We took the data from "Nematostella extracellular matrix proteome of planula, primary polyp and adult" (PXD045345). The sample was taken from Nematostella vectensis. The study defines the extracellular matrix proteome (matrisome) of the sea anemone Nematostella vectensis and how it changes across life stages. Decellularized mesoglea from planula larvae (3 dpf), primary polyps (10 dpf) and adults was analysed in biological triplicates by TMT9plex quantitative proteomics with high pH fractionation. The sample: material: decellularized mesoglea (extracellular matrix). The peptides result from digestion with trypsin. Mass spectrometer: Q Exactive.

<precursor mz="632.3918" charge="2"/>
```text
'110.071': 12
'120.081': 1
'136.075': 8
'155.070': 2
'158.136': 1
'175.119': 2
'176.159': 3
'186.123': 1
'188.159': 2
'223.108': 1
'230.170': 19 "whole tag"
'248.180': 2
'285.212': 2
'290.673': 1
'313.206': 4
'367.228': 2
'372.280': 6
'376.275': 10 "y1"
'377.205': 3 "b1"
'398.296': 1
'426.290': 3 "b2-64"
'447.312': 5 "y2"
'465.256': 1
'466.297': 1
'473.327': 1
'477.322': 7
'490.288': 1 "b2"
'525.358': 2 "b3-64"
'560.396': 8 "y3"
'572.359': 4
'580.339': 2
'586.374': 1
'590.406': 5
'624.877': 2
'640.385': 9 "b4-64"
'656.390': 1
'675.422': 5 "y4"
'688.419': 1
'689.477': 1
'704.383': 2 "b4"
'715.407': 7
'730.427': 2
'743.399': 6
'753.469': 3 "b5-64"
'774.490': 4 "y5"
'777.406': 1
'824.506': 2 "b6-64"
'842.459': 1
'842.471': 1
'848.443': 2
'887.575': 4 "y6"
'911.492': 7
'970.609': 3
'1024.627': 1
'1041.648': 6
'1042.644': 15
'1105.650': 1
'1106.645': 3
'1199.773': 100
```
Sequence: [TMT6plex]-M[Oxidation]IVDIAK[TMT6plex] (prob. 90%)
Formula: C51[13C]8H104N10[15N]2O15S
Calculated monoisotopic mass: 1262.7674 Da
Precursor error: +1.3 ppm
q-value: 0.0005
Protein: Eukaryotic translation initiation factor 3 subunit A (v1g190699, A7SK48)
Protein positions: 476-482
Organism: Nematostella vectensis
Order taken from the database: none